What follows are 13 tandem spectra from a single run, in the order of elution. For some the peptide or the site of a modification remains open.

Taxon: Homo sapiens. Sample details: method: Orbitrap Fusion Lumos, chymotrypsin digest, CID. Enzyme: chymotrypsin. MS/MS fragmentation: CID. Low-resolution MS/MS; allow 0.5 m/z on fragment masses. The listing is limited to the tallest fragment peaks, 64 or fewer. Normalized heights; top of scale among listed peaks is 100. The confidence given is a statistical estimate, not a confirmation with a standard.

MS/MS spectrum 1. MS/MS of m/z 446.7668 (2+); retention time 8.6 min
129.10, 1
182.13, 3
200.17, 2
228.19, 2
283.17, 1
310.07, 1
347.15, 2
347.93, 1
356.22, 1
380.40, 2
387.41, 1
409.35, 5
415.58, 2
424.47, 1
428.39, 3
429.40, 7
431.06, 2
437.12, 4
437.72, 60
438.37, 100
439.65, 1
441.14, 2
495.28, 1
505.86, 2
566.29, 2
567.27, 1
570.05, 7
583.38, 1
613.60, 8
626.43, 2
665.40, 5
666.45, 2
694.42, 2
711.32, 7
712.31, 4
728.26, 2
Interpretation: QVVAGKKY
Certainty: very high
Error: +1.4 ppm; Bonds covered: 2 of 7; Organism: Homo sapiens; Stretches of unproven order: Q1-V2, V3-K7
Matched peaks: 182.13 y1, 437.72 precursor-H2O^2, 665.40 y6, 666.45 y6 isotope

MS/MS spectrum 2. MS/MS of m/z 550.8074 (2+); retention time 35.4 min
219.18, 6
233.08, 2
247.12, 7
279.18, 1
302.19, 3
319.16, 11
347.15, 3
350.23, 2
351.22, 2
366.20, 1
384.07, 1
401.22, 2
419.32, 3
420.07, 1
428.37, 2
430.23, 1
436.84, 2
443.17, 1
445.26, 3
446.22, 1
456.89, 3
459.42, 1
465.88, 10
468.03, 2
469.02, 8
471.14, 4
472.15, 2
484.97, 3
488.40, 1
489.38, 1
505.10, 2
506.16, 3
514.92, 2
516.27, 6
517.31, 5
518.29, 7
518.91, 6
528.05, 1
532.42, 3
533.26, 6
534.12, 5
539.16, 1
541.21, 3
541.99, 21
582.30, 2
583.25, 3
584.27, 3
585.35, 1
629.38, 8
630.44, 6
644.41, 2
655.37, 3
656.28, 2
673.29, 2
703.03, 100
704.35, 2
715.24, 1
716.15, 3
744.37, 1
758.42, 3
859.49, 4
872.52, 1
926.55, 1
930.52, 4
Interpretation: GIATNQDLIR
Certainty: high
Error: +1.5 ppm; Bonds covered: 6 of 9; Organism: Homo sapiens; Stretches of unproven order: G1-I2, L8-R10
Matched peaks: 401.22 y3, 465.88 y8^2, 516.27 y4, 541.99 precursor-H2O^2, 644.41 y5, 758.42 y6, 859.49 y7, 930.52 y8

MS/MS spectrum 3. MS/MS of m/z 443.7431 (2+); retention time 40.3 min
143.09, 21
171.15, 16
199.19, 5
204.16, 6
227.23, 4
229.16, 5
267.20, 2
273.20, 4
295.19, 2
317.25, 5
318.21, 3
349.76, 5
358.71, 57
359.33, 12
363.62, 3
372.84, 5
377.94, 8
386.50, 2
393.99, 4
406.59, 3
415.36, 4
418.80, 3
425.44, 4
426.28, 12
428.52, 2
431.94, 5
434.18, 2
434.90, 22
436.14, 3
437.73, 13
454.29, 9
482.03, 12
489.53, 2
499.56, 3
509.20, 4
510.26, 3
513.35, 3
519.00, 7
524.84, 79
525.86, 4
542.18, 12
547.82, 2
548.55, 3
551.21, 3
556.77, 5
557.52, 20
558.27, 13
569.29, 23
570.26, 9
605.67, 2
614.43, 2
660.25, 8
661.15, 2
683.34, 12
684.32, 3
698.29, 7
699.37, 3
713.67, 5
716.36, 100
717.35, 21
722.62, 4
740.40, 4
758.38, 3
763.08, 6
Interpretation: GIFDHLGK
Certainty: very high
Error: +0.9 ppm; Bonds covered: 6 of 7; Organism: Homo sapiens; Stretches of unproven order: G1-I2
Matched peaks: 143.09 a2, 171.15 b2, 204.16 y2, 317.25 y3, 318.21 b3, 358.71 y6^2, 434.90 precursor-H2O^2, 454.29 y4, 569.29 y5, 683.34 b6, 684.32 b6 isotope, 716.36 y6, 717.35 y6 isotope, 740.40 b7

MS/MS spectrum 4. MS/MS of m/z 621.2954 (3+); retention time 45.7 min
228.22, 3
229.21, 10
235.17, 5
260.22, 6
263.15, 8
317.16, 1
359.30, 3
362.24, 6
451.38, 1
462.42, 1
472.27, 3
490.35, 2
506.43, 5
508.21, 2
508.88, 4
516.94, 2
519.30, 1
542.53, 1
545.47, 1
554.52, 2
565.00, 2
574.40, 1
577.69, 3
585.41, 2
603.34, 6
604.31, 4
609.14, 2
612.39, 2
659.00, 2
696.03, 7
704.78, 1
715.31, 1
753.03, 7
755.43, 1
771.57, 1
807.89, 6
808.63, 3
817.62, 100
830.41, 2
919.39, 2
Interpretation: RSC[+57.0215]IN[+0.9840]ESAIDSRGGEPL
Certainty: high
Error: +0.4 ppm; Bonds covered: 3 of 16; Organism: Homo sapiens; Stretches of unproven order: R1-R12, P16-L17
Matched peaks: 229.21 y2, 696.03 b12^2, 753.03 b14^2, 817.62 b15^2

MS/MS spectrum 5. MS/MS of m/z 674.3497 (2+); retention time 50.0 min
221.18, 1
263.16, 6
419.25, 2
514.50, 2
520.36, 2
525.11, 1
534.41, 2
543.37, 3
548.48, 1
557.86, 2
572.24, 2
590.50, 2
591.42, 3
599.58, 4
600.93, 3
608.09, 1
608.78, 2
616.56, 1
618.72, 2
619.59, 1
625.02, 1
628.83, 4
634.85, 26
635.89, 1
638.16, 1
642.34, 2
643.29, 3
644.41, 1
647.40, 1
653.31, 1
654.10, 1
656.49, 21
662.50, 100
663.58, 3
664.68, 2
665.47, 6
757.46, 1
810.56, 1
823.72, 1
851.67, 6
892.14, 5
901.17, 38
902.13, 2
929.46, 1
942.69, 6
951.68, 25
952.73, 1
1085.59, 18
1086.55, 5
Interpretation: VAASGEEIATRPF
Certainty: high
Error: +1.3 ppm; Bonds covered: 2 of 12; Organism: Homo sapiens; Stretches of unproven order: V1-I8, A9-R11, P12-F13
Matched peaks: 263.16 y2, 543.37 b11^2, 591.42 y5, 665.47 precursor-H2O^2, 1085.59 b11, 1086.55 b11 isotope

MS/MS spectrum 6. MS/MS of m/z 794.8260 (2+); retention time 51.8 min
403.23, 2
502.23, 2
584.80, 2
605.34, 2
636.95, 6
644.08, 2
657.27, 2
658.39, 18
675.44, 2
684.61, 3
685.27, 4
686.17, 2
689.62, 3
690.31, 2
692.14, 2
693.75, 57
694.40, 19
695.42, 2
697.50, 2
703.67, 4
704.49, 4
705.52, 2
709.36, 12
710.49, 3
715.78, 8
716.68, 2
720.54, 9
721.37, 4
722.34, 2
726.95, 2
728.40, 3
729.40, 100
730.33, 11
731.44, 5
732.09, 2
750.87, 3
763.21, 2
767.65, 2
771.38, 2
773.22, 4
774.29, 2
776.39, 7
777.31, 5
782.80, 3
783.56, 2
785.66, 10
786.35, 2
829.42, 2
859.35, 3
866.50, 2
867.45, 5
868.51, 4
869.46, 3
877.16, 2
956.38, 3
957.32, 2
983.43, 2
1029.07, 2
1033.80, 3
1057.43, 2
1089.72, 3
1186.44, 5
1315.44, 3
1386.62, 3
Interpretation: QPNC[+57.0215]DDPETEEAAL
Certainty: high
Error: +1.0 ppm; Bonds covered: 4 of 13; Organism: Homo sapiens; Stretches of unproven order: Q1-D6, P7-E10, A13-L14
Matched peaks: 785.66 precursor-H2O^2, 859.35 y8, 1186.44 b10, 1315.44 b11, 1386.62 b12

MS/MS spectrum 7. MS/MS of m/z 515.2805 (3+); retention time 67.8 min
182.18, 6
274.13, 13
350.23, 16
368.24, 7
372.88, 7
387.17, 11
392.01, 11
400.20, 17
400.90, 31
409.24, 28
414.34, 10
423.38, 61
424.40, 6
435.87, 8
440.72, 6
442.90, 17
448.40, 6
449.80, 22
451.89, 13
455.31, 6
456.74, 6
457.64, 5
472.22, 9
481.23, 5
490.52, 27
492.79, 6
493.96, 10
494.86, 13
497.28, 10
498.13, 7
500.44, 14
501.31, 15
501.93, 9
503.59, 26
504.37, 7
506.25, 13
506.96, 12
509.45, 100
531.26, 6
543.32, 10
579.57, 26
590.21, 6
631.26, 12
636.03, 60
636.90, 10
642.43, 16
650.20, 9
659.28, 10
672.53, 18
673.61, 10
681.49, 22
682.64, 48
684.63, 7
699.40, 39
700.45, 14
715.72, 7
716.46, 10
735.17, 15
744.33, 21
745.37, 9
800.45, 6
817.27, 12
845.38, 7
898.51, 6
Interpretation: KNC[+57.0215]IDITGVRLPTG
Certainty: very high
Error: +0.6 ppm; Bonds covered: 9 of 13; Organism: Homo sapiens; Stretches of unproven order: K1-D5
Matched peaks: 274.13 y3, 350.23 y7^2, 372.88 b6^2, 387.17 y4, 400.90 y8^2, 414.34 b7-H2O^2, 423.38 b7^2, 442.90 b8-H2O^2, 448.40 y9-H2O^2, 451.89 b8^2, 490.52 b13^3, 501.31 b9^2, 509.45 precursor-H2O^3, 543.32 y5, 579.57 b10^2, 631.26 b5, 636.03 b11^2, 642.43 y6, 684.63 b12^2, 699.40 y7, 700.45 y7 isotope, 735.17 b13^2, 744.33 b6, 745.37 b6 isotope, 800.45 y8, 845.38 b7

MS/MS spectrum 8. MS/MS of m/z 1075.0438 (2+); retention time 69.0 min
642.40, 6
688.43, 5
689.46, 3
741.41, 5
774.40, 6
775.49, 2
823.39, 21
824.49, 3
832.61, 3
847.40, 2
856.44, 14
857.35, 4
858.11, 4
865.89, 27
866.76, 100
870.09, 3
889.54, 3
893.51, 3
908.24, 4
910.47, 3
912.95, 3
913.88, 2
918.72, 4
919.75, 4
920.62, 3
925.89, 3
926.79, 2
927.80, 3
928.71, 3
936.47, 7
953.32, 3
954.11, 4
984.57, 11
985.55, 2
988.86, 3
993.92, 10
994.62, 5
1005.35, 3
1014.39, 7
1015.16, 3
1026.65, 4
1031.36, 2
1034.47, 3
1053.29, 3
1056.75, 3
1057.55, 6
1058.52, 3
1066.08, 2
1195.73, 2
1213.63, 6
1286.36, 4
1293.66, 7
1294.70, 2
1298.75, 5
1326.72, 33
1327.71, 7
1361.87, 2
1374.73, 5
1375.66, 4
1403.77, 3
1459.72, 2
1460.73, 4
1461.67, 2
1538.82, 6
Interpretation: RDEIQVN[+0.9840]KTQIPDTVTQY
Certainty: high
Error: +1.5 ppm; Bonds covered: 7 of 17; Organism: Homo sapiens; Stretches of unproven order: R1-Q5, T9-Q10, P12-D13, T14-Y18
Matched peaks: 642.40 b5, 741.41 b6, 823.39 y7, 824.49 y7 isotope, 856.44 b7, 857.35 b7 isotope, 865.89 y15-H2O^2, 936.47 y8, 984.57 b8, 985.55 b8 isotope, 1057.55 a9, 1213.63 b10, 1293.66 y11, 1294.70 y11 isotope, 1298.75 a11, 1326.72 b11, 1327.71 b11 isotope, 1538.82 b13

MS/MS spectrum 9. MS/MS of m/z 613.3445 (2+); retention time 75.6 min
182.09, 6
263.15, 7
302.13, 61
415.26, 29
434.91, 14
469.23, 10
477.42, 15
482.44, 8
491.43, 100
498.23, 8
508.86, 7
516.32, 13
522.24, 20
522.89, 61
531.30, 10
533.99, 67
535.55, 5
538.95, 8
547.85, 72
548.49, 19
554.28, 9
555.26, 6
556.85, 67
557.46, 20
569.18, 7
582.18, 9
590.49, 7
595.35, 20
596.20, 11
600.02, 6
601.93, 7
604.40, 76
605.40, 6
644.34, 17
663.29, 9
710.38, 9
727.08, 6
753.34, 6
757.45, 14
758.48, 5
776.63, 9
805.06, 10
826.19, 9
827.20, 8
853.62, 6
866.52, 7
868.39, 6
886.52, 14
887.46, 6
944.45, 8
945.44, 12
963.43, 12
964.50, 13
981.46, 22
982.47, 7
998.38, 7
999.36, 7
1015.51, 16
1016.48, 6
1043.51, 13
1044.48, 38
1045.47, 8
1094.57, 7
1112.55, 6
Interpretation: LPEEIQRDIL
Certainty: very high
Error: +2.5 ppm; Bonds covered: 8 of 9; Organism: Homo sapiens; Stretches of unproven order: none
Matched peaks: 434.91 y7-H2O^2, 469.23 b4, 491.43 b8^2, 498.23 y4-H2O, 516.32 y4, 547.85 b9^2 or y9-H2O^2, 554.28 a5, 556.85 y9^2, 582.18 b5, 604.40 precursor-H2O^2, 644.34 y5, 710.38 b6, 757.45 y6, 758.48 y6 isotope, 866.52 b7, 868.39 y7-H2O, 886.52 y7, 887.46 y7 isotope, 963.43 b8-H2O, 964.50 b8-NH3, 981.46 b8, 982.47 b8 isotope, 1015.51 y8, 1016.48 y8 isotope, 1112.55 y9

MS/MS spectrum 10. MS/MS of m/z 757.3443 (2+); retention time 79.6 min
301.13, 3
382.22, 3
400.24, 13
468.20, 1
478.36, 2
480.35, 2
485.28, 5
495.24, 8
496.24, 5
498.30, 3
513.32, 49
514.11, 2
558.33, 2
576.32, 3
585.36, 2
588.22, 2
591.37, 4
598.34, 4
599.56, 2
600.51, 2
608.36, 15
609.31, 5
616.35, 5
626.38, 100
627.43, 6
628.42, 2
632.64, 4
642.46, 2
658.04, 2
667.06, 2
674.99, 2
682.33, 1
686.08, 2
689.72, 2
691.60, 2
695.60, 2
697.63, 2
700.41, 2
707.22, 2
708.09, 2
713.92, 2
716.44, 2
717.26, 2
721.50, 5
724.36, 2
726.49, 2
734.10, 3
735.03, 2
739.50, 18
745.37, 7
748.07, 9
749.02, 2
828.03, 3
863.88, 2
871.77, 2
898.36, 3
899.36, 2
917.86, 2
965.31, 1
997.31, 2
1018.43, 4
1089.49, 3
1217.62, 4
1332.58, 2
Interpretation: FLQQVESDAAQN[+0.9840]Y
Certainty: high
Error: +0.5 ppm; Bonds covered: 7 of 12; Organism: Homo sapiens; Stretches of unproven order: F1-Q4, S7-A9
Matched peaks: 496.24 y4, 598.34 b5-H2O, 616.35 b5, 745.37 b6, 748.07 precursor-H2O^2, 898.36 y8, 899.36 y8 isotope, 997.31 y9, 1018.43 b9, 1089.49 b10, 1217.62 b11, 1332.58 b12

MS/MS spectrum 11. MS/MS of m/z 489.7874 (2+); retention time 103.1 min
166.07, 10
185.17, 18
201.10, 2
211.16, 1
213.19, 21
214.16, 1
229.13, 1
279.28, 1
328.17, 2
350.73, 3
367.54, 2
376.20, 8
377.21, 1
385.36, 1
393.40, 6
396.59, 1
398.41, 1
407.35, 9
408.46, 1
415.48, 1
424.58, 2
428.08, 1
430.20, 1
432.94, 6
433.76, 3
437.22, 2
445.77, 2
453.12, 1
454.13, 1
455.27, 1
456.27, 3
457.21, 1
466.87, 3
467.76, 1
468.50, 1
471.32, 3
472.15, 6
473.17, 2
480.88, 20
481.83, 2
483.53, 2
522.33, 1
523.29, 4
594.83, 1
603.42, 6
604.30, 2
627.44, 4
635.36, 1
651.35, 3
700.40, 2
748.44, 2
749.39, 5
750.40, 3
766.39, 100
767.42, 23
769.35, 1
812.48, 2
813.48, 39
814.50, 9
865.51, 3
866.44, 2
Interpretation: LVDKFPLF
Certainty: very high
Error: +1.7 ppm; Bonds covered: 7 of 7; Organism: Homo sapiens; Stretches of unproven order: none
Matched peaks: 166.07 y1, 185.17 a2, 213.19 b2, 328.17 b3, 350.73 b6^2, 376.20 y3, 377.21 y3 isotope, 407.35 b7^2, 456.27 b4, 457.21 b4 isotope, 480.88 precursor-H2O^2, 523.29 y4, 603.42 b5, 604.30 b5 isotope, 651.35 y5, 749.39 y6-NH3, 750.40 y6-NH3 isotope, 766.39 y6, 767.42 y6 isotope, 813.48 b7, 814.50 b7 isotope, 865.51 y7, 866.44 y7 isotope

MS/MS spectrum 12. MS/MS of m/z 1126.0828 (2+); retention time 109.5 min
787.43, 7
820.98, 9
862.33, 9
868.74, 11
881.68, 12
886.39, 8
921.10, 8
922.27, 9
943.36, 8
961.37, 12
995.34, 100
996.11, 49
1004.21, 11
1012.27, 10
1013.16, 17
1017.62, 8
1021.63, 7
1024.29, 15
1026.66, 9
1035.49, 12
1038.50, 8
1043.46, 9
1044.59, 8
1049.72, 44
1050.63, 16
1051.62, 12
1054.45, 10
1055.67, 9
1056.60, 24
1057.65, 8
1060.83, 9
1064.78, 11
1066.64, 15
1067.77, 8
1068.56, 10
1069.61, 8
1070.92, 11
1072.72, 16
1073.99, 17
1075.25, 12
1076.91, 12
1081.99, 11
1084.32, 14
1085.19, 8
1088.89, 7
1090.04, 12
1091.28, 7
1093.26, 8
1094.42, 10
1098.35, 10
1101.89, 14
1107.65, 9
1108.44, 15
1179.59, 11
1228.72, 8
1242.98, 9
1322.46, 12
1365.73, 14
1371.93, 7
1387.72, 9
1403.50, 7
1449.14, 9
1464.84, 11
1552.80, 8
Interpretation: RLSGEGVGPVNISVVTSSVSSGY
Certainty: high
Error: +0.8 ppm; Bonds covered: 5 of 22; Organism: Homo sapiens; Stretches of unproven order: R1-V7, G8-N11, S13-V14, T16-Y23
Matched peaks: 787.43 y8, 886.39 y9, 1049.72 b11-NH3, 1050.63 b11-NH3 isotope, 1066.64 b11, 1067.77 b11 isotope, 1072.72 y11, 1179.59 b12, 1365.73 b14, 1464.84 b15, 1552.80 y16

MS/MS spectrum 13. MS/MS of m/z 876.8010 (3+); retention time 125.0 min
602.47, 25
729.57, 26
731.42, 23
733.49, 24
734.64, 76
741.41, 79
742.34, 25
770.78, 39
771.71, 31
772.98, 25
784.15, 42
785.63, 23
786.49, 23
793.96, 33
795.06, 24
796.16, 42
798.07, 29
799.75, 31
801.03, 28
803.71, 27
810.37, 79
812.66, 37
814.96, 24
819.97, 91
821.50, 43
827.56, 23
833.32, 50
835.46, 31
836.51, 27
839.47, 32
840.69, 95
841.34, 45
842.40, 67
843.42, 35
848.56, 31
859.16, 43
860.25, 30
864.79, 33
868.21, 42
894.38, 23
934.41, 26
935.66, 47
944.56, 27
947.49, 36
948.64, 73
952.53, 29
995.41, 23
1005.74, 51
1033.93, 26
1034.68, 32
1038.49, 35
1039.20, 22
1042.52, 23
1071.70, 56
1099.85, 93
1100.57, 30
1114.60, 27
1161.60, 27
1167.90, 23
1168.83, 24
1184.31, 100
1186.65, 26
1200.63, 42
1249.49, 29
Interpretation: DVSEPPPVIQVPNN[+0.9840]VTVTPGERAVL
Certainty: low
Could also be: DVSEPPPVIQVPN[+0.9840]NVTVTPGERAVL (low)
Organism: Homo sapiens
Matched peaks, assuming the first: 734.64 y14^2, 741.41 y7, 742.34 y7 isotope, 784.15 y15^2, 793.96 b15^2, 821.50 b8, 842.40 y8, 843.42 y8 isotope, 894.38 b17^2, 934.41 b9, 944.56 b18^2, 1042.52 y10, 1099.85 y21^2, 1161.60 b11, 1249.49 b24^2